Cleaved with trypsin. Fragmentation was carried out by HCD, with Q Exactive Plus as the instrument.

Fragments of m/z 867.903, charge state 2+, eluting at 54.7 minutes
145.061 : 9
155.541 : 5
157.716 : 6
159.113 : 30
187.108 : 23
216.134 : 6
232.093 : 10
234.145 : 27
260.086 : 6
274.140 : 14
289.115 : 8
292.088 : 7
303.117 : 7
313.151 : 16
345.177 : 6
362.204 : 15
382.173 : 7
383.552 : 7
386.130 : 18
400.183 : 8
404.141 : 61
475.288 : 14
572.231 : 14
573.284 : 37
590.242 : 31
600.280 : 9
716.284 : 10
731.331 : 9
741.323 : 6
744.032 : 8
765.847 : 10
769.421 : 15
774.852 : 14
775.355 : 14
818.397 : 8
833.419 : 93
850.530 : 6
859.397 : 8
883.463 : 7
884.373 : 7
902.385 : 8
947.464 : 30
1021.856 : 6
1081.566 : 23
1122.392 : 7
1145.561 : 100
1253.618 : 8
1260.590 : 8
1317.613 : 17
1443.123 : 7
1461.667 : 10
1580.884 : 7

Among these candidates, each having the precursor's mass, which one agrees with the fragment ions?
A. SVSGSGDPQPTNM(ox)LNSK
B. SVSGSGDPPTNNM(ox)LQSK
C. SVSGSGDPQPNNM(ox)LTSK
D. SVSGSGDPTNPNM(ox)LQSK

Select D (SVSGSGDPTNPNM(ox)LQSK). The matched b and y ions number 11 for A, 13 for B, 11 for C and 16 for D.

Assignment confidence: 0.99
Annotated peaks: 234.145 [y2], 362.204 [y3], 475.288 [y4], 833.419 [y7], 947.464 [y8], 1145.561 [y10], 573.284 [y10^2+], 1260.590 [y11], 1317.613 [y12], 1461.667 [y14], 731.331 [y14^2+], 774.852 [y15^2+], 187.108 [b2], 274.140 [b3], 590.242 [b7], 902.385 [b10], 216.134 [y2-H2O], 345.177 [y3-NH3], 769.421 [y7-CH4SO], 883.463 [y8-CH4SO], 1081.566 [y10-CH4SO], 1253.618 [y12-CH4SO], 765.847 [y15-H2O^2+], 313.151 [b4-H2O], 400.183 [b5-H2O], 572.231 [b7-H2O], 884.373 [b10-H2O], 159.113 [a2], 859.397 [p-NH3^2+], 145.061 [int SG], 232.093 [int SGS], 260.086 [int SGD], 289.115 [int SGSG], 600.280 [int PNM(ox)LQ], 775.355 [y15^2+ isotope]